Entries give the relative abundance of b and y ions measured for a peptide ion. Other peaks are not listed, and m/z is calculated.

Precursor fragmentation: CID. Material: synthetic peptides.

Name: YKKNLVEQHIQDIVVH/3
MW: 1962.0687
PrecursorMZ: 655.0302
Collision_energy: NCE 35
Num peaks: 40
255.145 62 y2
292.166 82 b2
324.197 1 b5++
354.214 30 y3
412.237 7 y7++
420.261 19 b3
438.253 12 b7++
467.298 81 y4
480.767 48 y8++
502.282 6 b8++
534.303 13 b4
544.796 72 y9++
570.812 95 b9++
582.325 38 y5
609.317 57 y10++
627.354 218 b10++
647.388 26 b5
658.852 6 y11++
691.383 50 b11++
710.383 115 y6
715.394 59 y12++
746.456 43 b6
748.896 181 b12++
772.415 243 y13++
805.438 140 b13++
823.467 104 y7
836.462 665 y14++
854.973 430 b14++
875.499 100 b7
900.510 15 y15++
904.507 999 b15++
960.526 32 y8
1003.557 25 b8
1088.585 8 y9
1140.616 14 b9
1217.627 14 y10
1253.700 8 b10
1316.696 3 y11
1429.780 1 y12
1609.870 1 b13

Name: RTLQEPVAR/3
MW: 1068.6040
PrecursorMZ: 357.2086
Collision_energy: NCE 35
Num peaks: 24
123.582 1 y2++
173.116 3 y3++
175.119 30 y1
186.124 4 b3++
221.642 898 y4++
246.156 110 y2
250.153 457 b4++
258.156 98 b2
286.164 23 y5++
314.674 931 b5++
350.193 2 y6++
363.201 27 b6++
371.240 330 b3
406.735 14 y7++
412.735 27 b7++
442.277 999 y4
448.253 10 b8++
457.259 12 y8++
499.299 271 b4
571.320 136 y5
628.341 296 b5
699.378 1 y6
725.394 1 b6
824.462 1 b7

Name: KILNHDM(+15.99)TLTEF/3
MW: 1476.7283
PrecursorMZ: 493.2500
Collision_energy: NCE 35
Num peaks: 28
166.086 200 y1
178.139 1 b3++
235.160 5 b4++
242.186 5 b2
295.129 17 y2
355.270 5 b3
361.203 5 b6++
396.177 21 y3
469.313 6 b4
485.245 97 b8++
505.218 3 y8++
509.261 3 y4
541.787 79 b9++
562.240 4 y9++
592.311 113 b10++
606.372 10 b5
610.308 5 y5
618.782 5 y10++
656.832 999 b11++
675.324 15 y11++
721.399 3 b6
757.344 3 y6
868.435 1 b7
872.371 1 y7
969.482 1 b8
1082.566 1 b9
1123.472 1 y9
1183.614 1 b10

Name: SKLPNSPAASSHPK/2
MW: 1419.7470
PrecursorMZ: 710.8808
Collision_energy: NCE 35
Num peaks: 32
216.134 58 b2
244.166 87 y2
329.218 190 b3
381.224 19 y3
397.711 6 y8++
398.222 24 b8++
426.271 5 b4
433.740 11 b9++
441.227 20 y9++
468.257 35 y4
540.314 102 b5
546.775 155 y11++
555.289 73 y5
589.302 39 b12++
603.317 435 y12++
626.326 152 y6
627.346 161 b6
637.828 37 b13++
667.365 80 y13++
697.363 26 y7
724.399 4 b7
794.416 186 y8
795.436 140 b8
866.473 44 b9
881.448 72 y9
953.505 6 b10
995.490 56 y10
1040.537 29 b11
1092.543 999 y11
1177.596 162 b12
1205.627 71 y12
1274.649 39 b13